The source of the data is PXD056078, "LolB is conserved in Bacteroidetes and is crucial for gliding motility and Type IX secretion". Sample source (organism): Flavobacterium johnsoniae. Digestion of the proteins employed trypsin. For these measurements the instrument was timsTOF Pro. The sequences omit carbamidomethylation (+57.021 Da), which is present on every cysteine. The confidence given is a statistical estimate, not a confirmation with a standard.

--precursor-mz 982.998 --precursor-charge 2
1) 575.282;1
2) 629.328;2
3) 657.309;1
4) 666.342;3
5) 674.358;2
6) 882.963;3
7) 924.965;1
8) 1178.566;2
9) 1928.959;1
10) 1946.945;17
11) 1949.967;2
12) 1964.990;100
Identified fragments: [(666.342, "y6"), (1178.566, "y10"), (882.963, "y15 2+"), (575.282, "b5"), (674.358, "b6"), (1964.990, "prec")]
Putative peptide: EALFNVLNNHFSFDGLK - probable
Modified residues: none
Molecular formula: C91H133N23O26
Backbone bonds with an ion: 5 of 16
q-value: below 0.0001